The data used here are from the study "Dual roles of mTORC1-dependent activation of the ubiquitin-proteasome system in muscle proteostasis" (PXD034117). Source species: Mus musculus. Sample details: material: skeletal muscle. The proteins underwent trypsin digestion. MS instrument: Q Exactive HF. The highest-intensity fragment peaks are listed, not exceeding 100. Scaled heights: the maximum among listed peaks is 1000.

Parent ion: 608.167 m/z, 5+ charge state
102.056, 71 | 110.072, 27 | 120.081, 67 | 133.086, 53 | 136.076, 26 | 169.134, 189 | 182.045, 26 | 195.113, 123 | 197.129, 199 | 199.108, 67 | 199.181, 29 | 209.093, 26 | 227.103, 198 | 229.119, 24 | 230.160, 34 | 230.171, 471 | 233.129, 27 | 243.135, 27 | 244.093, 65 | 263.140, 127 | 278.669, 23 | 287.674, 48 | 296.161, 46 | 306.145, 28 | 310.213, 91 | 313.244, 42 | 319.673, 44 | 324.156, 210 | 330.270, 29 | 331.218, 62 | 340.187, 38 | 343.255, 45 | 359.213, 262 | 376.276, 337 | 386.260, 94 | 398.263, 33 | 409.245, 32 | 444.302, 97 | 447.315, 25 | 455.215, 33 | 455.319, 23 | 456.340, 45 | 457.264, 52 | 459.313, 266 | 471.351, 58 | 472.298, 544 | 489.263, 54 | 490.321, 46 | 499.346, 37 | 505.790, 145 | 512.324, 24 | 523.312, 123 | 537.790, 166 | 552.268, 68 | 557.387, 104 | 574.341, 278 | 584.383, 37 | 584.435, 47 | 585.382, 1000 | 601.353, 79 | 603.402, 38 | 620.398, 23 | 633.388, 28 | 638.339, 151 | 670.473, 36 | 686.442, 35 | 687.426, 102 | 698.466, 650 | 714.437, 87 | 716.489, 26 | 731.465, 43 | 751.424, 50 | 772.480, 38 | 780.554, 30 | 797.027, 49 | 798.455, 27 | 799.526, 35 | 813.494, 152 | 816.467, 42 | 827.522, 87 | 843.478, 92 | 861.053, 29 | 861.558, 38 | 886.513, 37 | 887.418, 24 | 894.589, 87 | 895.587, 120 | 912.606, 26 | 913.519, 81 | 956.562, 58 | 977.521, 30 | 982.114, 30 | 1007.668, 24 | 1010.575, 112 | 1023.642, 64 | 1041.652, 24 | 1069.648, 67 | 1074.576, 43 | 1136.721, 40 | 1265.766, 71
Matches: {"[TMT6plex]-ELLLPVLIK[TMT6plex]DQLEPPEIDM[Oxidation]K[TMT6plex]": "99%"}
Backbone bonds with an ion: 14 of 19 | Protein: Titin (Ttn, A2ASS6) | Organism: Mus musculus | Order not fixed by the main ion series: P5-V6, I8-D10, L12-E13, P15-E16
Fragment assignments:
m/z 102.06: imm. E
m/z 169.13: int PV-CO
m/z 195.11: int PP
m/z 197.13: int PV
m/z 199.11: int EP-CO
m/z 209.09: int EP-H2O
m/z 227.10: int EP
m/z 229.12: int ID
m/z 230.17: whole tag
m/z 243.14: int LE
m/z 244.09: int DQ
m/z 287.67: y3-CH4SO++
m/z 306.15: int EPP-H2O
m/z 310.21: int LPV
m/z 319.67: y3++
m/z 324.16: int EPP
m/z 331.22: a1+
m/z 340.19: int LEP
m/z 359.21: b1+
m/z 376.28: y1+
m/z 444.30: a2+
m/z 455.22: int PEID
m/z 457.26: y6-CH4SO++
m/z 459.31: y2-CH4SO+
m/z 471.35: int IK[TMT6plex]
m/z 472.30: b2+
m/z 489.26: y6++
m/z 505.79: y7-CH4SO++
m/z 523.31: y2+
m/z 537.79: y7++
m/z 552.27: int PPEID
m/z 557.39: a3+
m/z 574.34: y3-CH4SO+
m/z 584.44: int LIK[TMT6plex]
m/z 585.38: b3+
m/z 601.35: int K[TMT6plex]DQ
m/z 638.34: y3+
m/z 670.47: a4+
m/z 687.43: y4-CH4SO+
m/z 698.47: b4+
m/z 714.44: int IK[TMT6plex]DQ
m/z 751.42: y4+
m/z 780.55: int PVLIK[TMT6plex]
m/z 797.03: b10++
m/z 816.47: y5-CH4SO+
m/z 861.05: b11++
m/z 861.56: b11++ 13C
m/z 894.59: b6+
m/z 895.59: int PVLIK[TMT6plex]D
m/z 913.52: y6-CH4SO+
m/z 977.52: y6+
m/z 982.11: b13++
m/z 1007.67: b7+
m/z 1010.58: y7-CH4SO+
m/z 1074.58: y7+